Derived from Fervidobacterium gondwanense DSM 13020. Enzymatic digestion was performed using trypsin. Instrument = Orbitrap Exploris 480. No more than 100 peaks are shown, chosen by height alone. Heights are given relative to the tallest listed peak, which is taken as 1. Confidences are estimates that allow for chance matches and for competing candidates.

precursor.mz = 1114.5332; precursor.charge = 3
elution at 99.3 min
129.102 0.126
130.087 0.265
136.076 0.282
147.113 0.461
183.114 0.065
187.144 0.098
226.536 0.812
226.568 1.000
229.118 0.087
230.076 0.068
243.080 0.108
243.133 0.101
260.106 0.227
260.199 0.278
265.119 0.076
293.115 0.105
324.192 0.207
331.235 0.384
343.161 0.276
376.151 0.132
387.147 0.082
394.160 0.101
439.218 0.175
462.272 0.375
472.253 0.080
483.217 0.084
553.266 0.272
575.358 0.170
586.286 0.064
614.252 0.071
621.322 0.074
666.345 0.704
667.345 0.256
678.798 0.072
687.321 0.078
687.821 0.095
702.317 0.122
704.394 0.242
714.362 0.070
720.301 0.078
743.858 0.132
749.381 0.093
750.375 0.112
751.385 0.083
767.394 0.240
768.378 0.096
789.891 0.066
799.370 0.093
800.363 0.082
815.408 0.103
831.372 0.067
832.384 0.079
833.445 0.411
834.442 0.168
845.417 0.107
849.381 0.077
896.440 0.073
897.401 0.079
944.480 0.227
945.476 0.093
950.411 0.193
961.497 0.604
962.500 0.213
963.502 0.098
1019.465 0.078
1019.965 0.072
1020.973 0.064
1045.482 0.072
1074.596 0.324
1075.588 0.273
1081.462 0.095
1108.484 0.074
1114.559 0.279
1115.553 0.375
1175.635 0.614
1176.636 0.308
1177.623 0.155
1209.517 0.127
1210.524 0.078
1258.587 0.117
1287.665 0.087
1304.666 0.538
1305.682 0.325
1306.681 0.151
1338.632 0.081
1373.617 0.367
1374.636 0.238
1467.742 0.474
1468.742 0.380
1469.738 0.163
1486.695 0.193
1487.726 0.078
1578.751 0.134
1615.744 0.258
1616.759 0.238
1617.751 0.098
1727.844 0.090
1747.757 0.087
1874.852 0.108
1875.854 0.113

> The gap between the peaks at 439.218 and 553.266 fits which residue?
The interval measures 114.048 and matches asparagine (N), residue mass 114.043.

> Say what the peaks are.
- 129.102: y1-18
- 130.087: y1-17
- 136.076: imm(Y)
- 147.113: y1
- 183.114: a2
- 229.118: internal LD
- 230.076: internal DN
- 243.133: internal LE
- 260.106: internal MQ
- 260.199: y2
- 265.119: internal YE-28
- 293.115: internal YE
- 324.192: b3
- 331.235: y3
- 343.161: internal LDN
- 376.151: internal YET-18
- 394.160: internal YET
- 439.218: b4
- 462.272: y4
- 472.253: y8-18(2+)
- 553.266: b5
- 575.358: y5
- 586.286: b10(2+)
- 666.345: b6
- 667.345: b6 13C
- 678.798: b12-17(2+)
- 687.321: b12(2+)
- 687.821: b12(2+) 13C
- 704.394: y6
- 743.858: b13(2+)
- 749.381: b7-18
- 750.375: b7-17
- 751.385: b7-17 13C
- 767.394: b7
- 789.891: y13-17(2+)
- 799.370: b14-18(2+)
- 833.445: y7
- 834.442: y7 13C
- 897.401: b8-17
- 944.480: y8-17
- 945.476: y8-17 13C
- 961.497: y8
- 962.500: y8 13C
- 963.502: y8 13C2
- 1019.465: b17(2+)
- 1019.965: b17(2+) 13C
- 1074.596: y9
- 1175.635: y10
- 1176.636: y10 13C
- 1258.587: b11
- 1287.665: y11-17
- 1304.666: y11
- 1338.632: y22(2+)
- 1373.617: b12
- 1467.742: y12
- 1468.742: y12 13C
- 1469.738: y12 13C2
- 1486.695: b13
- 1578.751: y13-17
- 1615.744: b14
- 1616.759: b14 13C
- 1617.751: b14 13C2
- 1874.852: b16
- 1875.854: b16 13C

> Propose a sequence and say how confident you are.
[Gln->pyro-Glu]-QVLDNLTM[Oxidation]EKSDLEMQYETLQEELMALK (near certain)

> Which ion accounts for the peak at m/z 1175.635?
Peak m/z 1175.635 -> y10: the last 10 residues (TLQEELMALK), charge 1+.